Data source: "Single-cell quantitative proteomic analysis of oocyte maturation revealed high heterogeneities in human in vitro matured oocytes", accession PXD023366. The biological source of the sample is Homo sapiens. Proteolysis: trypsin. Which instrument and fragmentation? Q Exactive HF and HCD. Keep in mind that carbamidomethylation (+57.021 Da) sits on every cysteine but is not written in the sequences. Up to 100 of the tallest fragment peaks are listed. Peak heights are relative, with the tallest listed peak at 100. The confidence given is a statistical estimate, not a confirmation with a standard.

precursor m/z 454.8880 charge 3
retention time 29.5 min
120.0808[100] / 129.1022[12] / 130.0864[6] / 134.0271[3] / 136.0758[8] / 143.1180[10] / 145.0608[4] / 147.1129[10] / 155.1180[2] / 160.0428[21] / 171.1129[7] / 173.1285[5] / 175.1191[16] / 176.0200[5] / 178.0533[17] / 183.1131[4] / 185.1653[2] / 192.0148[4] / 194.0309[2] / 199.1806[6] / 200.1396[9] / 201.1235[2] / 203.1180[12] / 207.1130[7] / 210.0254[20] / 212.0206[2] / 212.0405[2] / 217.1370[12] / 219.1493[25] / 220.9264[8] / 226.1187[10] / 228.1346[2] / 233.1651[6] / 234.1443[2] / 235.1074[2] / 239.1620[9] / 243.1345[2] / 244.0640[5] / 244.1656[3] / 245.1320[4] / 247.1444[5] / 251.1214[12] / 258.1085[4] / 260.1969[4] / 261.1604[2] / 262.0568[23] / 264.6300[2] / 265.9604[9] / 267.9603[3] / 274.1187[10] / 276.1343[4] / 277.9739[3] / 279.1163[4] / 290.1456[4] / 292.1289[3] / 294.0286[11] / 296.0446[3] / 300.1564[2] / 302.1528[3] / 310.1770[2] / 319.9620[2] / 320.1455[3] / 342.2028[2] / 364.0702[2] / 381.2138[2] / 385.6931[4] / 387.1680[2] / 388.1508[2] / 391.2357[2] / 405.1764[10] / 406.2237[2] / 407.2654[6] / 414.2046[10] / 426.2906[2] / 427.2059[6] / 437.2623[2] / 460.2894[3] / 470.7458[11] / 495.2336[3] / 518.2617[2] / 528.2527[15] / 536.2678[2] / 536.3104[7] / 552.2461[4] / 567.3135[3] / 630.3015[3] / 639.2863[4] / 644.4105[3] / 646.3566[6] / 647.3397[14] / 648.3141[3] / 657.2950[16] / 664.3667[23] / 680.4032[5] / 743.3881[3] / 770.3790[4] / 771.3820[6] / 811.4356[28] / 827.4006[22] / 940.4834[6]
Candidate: GSFMLGLETHDR
Certainty: 0.99
Close rivals: none found
Explained intensity: 33%
Backbone bonds with an ion: 10 of 11
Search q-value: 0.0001
Measured neutral mass: 1361.642 Da
Assigned peaks:
| m/z | ion |
|---|---|
| 120.0808 | imm(F) |
| 145.0608 | b2 |
| 175.1191 | y1 |
| 264.6300 | y4++ |
| 274.1187 | b3-H2O |
| 290.1456 | y2 |
| 292.1289 | b3 |
| 300.1564 | int GLE |
| 302.1528 | int MLG |
| 320.1455 | y5-H2O++ |
| 385.6931 | y6++ |
| 414.2046 | y7++ |
| 427.2059 | y3 |
| 470.7458 | y8++ |
| 528.2527 | y4 |
| 536.2678 | y9++ |
| 639.2863 | y5-H2O |
| 657.2950 | y5 |
| 770.3790 | y6 |
| 827.4006 | y7 |
| 940.4834 | y8 |
Apparently also in the isolation window: VFQEFIK/2 at m/z 455.76, with y1 147.1129, b2 247.1444, y2 260.1969, y3 407.2654, y4 536.3104, y5 664.3667, y6 811.4356